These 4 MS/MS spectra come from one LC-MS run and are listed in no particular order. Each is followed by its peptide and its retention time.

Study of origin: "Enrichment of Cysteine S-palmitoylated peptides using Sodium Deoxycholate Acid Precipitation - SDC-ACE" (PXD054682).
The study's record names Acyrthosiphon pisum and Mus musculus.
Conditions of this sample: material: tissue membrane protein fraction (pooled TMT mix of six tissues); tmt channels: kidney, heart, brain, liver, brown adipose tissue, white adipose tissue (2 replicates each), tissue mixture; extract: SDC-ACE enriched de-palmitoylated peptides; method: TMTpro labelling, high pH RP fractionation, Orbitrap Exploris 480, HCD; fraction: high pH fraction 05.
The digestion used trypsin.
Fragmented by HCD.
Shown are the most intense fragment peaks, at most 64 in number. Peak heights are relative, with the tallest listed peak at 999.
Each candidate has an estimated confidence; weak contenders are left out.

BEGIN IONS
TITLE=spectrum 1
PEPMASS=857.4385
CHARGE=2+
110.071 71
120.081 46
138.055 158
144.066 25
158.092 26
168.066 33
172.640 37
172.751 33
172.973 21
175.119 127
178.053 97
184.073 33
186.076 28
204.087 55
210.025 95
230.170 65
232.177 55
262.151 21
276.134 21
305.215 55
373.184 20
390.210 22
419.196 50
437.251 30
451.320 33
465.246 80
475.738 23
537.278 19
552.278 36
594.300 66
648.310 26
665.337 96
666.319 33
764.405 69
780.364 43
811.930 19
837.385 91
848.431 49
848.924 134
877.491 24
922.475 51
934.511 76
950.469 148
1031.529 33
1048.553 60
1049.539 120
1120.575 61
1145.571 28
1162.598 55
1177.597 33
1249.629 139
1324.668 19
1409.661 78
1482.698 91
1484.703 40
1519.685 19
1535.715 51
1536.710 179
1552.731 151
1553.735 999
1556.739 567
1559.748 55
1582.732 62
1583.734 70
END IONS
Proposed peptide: (tmtpro)-C(cam)SNNGLVAGFQSR (almost certain, 99%)
Assignments:
950.469: b6
1249.629: y12
848.924: precursor-17^2
175.119: y1
1049.539: b7
665.337: y6
837.385: b5
465.246: b1
934.511: y9
764.405: y7
594.300: y5
1120.575: b8
1048.553: y10
1162.598: y11
305.215: whole tag
922.475: a6
848.431: precursor-18^2
120.081: imm F
780.364: b4
552.278: b2
666.319: b3
1031.529: b7-18
1177.597: b9
437.251: a1
1145.571: y11-17
158.092: y1-17
648.310: b3-18
877.491: y8
390.210: y3
262.151: y2
276.134: internal-AGF
373.184: y3-17
1324.668: b10
537.278: y4
RT: 58.1 min

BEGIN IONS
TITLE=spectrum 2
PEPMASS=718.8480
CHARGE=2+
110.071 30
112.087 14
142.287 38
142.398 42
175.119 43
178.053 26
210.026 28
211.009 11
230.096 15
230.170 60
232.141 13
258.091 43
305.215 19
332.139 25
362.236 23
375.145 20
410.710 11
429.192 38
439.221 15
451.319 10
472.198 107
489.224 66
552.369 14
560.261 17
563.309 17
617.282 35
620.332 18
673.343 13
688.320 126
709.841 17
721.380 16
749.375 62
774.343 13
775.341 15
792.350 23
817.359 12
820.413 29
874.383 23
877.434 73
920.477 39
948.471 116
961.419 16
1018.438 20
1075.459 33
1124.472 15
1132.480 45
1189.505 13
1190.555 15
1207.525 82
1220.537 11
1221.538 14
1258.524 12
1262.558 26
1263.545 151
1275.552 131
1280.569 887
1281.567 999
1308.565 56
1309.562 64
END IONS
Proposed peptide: (tmtpro)-GGGSGEAGAPC(cam)GR (almost certain, 99%)
Assignments:
688.320: y7
948.471: b9
472.198: y4-17
877.434: b8
489.224: y4
749.375: b6
175.119: y1
920.477: a9
617.282: y6
1075.459: y12
820.413: b7
874.383: y9
362.236: b1
1018.438: y11
375.145: y3-17
305.215: whole tag
620.332: b5
709.841: precursor-18^2
563.309: b4
560.261: y5
721.380: a6
961.419: y10
112.087: imm R-17
232.141: y2
817.359: y8
RT: 28.0 min

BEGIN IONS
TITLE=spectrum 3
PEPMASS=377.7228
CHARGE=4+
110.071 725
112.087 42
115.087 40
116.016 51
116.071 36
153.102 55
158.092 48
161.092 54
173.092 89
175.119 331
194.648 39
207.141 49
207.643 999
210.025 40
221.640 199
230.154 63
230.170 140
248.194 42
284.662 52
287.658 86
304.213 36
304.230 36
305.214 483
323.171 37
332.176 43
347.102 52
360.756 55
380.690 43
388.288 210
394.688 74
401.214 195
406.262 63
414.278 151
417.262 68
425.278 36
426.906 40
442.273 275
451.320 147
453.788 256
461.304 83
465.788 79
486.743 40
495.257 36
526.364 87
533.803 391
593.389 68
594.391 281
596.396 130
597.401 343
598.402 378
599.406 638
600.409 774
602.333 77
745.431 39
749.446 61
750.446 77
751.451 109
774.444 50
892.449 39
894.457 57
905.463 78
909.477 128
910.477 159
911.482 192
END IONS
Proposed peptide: (tmtpro)-HC(cam)GELK(tmtpro)R (almost certain, 99%)
Assignments:
110.071: imm H
305.214: whole tag
533.803: y6^2
175.119: y1
442.273: b1
453.788: y5^2
221.640: b1^2
414.278: a1
394.688: b4^2
360.756: y3^2
347.102: internal-C(cam)GE
158.092: y1-17
112.087: imm R-17
304.213: y2^2
425.278: y4^2
RT: 32.8 min

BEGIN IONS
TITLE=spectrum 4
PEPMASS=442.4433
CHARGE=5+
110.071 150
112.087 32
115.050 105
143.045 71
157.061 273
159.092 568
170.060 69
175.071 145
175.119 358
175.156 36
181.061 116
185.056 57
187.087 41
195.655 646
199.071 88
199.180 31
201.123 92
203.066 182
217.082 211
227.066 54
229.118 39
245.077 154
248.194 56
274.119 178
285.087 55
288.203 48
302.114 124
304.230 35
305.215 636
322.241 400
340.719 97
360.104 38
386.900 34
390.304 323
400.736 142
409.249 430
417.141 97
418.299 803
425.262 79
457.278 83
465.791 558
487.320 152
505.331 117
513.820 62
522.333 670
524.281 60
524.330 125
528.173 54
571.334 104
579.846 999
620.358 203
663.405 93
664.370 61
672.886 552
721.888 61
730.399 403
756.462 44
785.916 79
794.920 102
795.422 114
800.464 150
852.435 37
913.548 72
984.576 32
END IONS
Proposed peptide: (tmtpro)-ISDEDWDIIHRVHLR (almost certain, 99%)
Assignments:
579.846: y9^2
418.299: b1
522.333: y8^2
305.215: whole tag
159.092: imm W
465.791: y7^2
672.886: y10^2
409.249: y6^2
730.399: y11^2
175.119: y1
390.304: a1
217.082: internal-DE-28
620.358: b3
203.066: internal-SD
274.119: internal-DW-28
245.077: internal-DE
487.320: b2-18
800.464: y6-17
110.071: imm H
175.071: internal-SD-28
400.736: y6-17^2
524.330: y4
302.114: internal-DW
505.331: b2
795.422: y12^2 13C
571.334: y9-17^2
794.920: y12^2
417.141: internal-DWD
340.719: y5^2
663.405: y5-17
201.123: internal-DI-28
457.278: y7-17^2
425.262: y3
785.916: y12-18^2
913.548: y7-17
513.820: y8-17^2
664.370: y10-17^2
721.888: y11-17^2
185.056: internal-SD-18
227.066: internal-DE-18
288.203: y2
229.118: internal-DI
360.104: internal-DED
852.435: y13^2
386.900: y9^3
112.087: imm R-17
RT: 74.1 min